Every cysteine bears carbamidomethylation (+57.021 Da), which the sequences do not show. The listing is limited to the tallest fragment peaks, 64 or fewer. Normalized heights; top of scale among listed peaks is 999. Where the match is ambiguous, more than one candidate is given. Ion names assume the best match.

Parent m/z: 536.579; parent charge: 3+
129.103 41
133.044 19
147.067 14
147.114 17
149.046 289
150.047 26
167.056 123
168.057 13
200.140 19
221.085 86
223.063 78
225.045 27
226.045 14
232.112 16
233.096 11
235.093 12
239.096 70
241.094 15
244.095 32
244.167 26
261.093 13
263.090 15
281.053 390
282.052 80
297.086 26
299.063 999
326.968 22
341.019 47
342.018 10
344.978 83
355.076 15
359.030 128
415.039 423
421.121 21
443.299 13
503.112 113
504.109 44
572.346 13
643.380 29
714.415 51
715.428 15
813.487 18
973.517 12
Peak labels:
y7: 714.415
y1-H2O: 129.103
b3: 244.095
y6: 643.380
y2: 244.167
imm C(cam): 133.044
y8: 813.487
y1: 147.114
y4: 443.299
y5: 572.346
y9: 973.517
Sequence: GGEMMECVAAEAKPK (very likely)
Chemical formula: C65H110N18O23S3
Bonds covered: 9 of 14
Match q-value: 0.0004

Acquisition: The sample analysed here came from Arabidopsis thaliana. Enzyme used for proteolysis: trypsin. Acquisition: HCD on Orbitrap Exploris 480.